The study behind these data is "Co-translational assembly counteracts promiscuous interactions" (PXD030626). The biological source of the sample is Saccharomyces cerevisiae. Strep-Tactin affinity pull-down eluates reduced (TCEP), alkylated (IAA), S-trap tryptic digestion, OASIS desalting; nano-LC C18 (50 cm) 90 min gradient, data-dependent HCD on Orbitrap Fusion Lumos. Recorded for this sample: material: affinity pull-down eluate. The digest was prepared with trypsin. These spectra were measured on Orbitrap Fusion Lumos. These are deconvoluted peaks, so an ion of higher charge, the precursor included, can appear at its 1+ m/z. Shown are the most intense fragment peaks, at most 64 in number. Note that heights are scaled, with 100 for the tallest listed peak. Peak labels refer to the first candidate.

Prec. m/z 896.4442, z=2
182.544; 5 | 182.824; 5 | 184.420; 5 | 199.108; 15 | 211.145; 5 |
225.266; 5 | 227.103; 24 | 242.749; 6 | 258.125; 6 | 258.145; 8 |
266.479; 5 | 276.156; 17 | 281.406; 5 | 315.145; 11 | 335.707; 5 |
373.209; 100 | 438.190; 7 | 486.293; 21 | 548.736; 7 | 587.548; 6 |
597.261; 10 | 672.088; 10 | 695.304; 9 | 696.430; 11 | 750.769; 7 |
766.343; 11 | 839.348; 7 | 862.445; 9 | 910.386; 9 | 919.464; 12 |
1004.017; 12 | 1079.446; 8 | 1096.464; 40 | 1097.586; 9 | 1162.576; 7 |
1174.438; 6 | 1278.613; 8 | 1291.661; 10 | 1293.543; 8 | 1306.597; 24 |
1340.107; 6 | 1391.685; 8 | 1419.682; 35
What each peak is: [(199.108, "PE-CO internal"), (211.145, "PL internal"), (227.103, "PE internal"), (258.125, "b2"), (258.145, "y2-H2O"), (276.156, "y2"), (315.145, "b3"), (373.209, "y3"), (438.190, "GWGH internal"), (486.293, "y4"), (548.736, "b10^2"), (597.261, "b11^2"), (695.304, "b6"), (696.430, "y6"), (766.343, "b7"), (1096.464, "b10"), (1097.586, "y10"), (1291.661, "y12"), (1306.597, "b12"), (1391.685, "a13"), (1419.682, "b13")]
Top candidate: WAGWGHASENPLLPEK
Match probability: 0.99
Chemical formula: C83H118N22O23
Mass error: -0.1 ppm
Share of listed intensity explained: 71%
Protein's organism: Saccharomyces cerevisiae
Precursor neutral mass: 1790.874 Da
Cleavage: one end was not made by the enzyme
Residues whose order the peaks leave open: W1-A2, G5-H6, S8-N10, E15-K16